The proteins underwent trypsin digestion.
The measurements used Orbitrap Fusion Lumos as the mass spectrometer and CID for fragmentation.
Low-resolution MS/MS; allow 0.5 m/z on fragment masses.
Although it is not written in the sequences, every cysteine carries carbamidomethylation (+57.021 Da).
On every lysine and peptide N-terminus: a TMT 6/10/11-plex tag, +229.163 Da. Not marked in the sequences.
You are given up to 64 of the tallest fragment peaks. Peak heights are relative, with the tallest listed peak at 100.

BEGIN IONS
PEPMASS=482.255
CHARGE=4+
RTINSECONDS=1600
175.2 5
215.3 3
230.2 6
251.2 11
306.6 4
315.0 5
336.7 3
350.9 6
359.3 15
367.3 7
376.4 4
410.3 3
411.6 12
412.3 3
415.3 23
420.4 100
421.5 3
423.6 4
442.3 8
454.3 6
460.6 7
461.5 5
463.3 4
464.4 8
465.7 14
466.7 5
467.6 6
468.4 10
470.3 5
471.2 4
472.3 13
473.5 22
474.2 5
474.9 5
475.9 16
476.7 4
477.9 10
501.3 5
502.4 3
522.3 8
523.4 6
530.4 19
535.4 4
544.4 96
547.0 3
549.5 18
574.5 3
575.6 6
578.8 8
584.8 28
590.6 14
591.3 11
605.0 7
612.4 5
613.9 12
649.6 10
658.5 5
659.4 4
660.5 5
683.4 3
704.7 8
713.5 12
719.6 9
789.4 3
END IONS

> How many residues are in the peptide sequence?
A total of 14 residues.

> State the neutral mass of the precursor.
1924.991 Da. Working: subtract the proton mass 1.00728 from the m/z, then multiply by 4.

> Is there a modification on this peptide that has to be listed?
No, none to report.

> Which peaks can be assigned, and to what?
y1 +R 175.2, y3 +PS 359.3, y4 +I 472.3, y7++ +PNR 420.4, y9++ +EE 549.5, y10++ +E 613.9, y11++ +A 649.6, y12++ +Q 713.5, b2 +RD 501.3, b2++ 251.2, b5++ +QAE 415.3, b7++ +EE 544.4, y4-H2O 454.3, y8-H2O++ or y12+++ 475.9, parent-H2O++++ 477.9

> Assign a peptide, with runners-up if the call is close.
RDQAEEEPNRIPSR (confidence 0.99)

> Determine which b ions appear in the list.
b2, b5 and b7.

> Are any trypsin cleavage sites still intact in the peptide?
2 missed: after R1 and R10.